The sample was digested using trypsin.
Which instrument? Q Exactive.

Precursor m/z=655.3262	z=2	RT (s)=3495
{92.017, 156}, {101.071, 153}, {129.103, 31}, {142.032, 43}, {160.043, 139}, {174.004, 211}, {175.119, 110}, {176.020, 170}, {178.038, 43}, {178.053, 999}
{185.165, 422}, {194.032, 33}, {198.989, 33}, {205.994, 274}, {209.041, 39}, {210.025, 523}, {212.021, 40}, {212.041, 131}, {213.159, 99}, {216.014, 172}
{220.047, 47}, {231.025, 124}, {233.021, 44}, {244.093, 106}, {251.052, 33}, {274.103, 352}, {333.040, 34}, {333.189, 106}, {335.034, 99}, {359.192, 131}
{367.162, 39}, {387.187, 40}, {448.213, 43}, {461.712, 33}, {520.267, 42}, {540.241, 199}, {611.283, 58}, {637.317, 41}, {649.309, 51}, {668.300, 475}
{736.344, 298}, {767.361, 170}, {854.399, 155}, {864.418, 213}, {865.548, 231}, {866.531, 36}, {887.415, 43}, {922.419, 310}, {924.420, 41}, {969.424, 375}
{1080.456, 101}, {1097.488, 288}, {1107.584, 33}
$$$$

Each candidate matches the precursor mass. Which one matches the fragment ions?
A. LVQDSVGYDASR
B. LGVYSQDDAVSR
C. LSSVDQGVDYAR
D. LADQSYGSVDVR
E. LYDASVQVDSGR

Answer: A (LVQDSVGYDASR).

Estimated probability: 0.99
Peaks accounted for:
y1: 175.119
y3: 333.189
y4: 448.213
y5: 611.283
y6: 668.300
y7: 767.361
y8: 854.399
y9: 969.424
y10: 1097.488
b2: 213.159
y10-NH3: 1080.456
y10-H2O++: 540.241
a2: 185.165
internal DAS: 274.103
imm. Q: 101.071